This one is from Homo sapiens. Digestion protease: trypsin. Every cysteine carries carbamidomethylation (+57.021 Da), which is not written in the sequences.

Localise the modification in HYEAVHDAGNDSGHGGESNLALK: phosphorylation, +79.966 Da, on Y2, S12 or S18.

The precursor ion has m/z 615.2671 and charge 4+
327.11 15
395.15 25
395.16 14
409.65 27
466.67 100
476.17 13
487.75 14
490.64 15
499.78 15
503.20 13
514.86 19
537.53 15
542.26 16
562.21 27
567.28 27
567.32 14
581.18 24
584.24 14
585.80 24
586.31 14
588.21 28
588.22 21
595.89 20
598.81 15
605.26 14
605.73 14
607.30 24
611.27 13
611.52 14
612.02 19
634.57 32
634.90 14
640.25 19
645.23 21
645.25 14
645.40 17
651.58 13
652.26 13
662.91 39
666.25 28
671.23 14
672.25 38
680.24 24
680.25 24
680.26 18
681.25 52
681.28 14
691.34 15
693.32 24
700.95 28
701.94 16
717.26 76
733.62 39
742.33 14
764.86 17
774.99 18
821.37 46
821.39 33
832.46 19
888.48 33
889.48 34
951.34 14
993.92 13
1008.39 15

site: Y2 | peptide: HY(ph)EAVHDAGNDSGHGGESNLALK. For b_7++ at 466.67, y_21+++ at 693.32 and y_17++ at 821.37, Y2 gives a match and placement on S12 gives none. The modification must be on Y2, not on S18, to fit b_7++ at 466.67, b_13++ at 717.26 and y_17++ at 821.37.

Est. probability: 99%
Peak assignments: 645.40 y_6+, 888.48 y_9+, 821.37 y_17++, 693.32 y_21+++, 581.18 b_4+, 680.24 b_5+, 466.67 b_7++, 645.23 b_11++, 717.26 b_13++, 562.21 b_16+++, 672.25 b_19+++, 733.62 b_21+++, 889.48 y_9+ 13C